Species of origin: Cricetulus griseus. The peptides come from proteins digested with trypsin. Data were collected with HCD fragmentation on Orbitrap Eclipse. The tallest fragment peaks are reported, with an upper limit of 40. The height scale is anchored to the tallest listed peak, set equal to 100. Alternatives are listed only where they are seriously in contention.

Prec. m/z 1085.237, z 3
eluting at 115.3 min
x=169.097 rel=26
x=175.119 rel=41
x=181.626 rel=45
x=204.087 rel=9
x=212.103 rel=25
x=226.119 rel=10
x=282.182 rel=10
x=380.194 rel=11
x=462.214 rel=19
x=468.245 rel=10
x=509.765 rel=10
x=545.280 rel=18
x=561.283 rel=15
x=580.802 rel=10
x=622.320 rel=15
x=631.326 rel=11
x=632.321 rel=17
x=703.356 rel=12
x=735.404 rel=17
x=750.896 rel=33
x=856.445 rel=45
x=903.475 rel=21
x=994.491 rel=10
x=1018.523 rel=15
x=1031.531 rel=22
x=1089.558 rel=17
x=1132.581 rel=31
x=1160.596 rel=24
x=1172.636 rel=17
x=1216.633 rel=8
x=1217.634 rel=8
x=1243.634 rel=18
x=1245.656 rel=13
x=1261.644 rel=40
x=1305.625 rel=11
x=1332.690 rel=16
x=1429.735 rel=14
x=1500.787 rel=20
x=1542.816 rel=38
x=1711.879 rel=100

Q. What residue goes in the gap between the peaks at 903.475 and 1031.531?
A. Subtraction gives 128.056, which matches the residue mass of glutamine (Q) (128.059).

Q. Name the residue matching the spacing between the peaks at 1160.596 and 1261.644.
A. The gap is 101.048, which matches threonine (T), residue mass 101.048.

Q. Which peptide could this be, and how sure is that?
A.
1. APVPGALEPDAAATPAIPNPASLTQSLAAVCSPR: high
2. PAVPGALEPDAAATPAIPNPASLTQSLAAVCSPR: very low
The peaks leave doubt about the order of one residue pair.

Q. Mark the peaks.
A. b2 at 169.097, y1 at 175.119, PN internal at 212.103, PGA internal at 226.119, PAI internal at 282.182, PNPA internal at 380.194, y4 at 462.214, PGALE internal at 468.245, y5 at 561.283, y6 at 632.321, y7 at 703.356, b8 at 735.404, y15²⁺ at 750.896, y17²⁺ at 856.445, y9 at 903.475, b11 at 1018.523, y10 at 1031.531, b12 at 1089.558, y11 at 1132.581, b13 at 1160.596, b14-H2O at 1243.634, y12 at 1245.656, b14 at 1261.644, y13 at 1332.690, b16 at 1429.735, y15 at 1500.787, b17 at 1542.816, y17 at 1711.879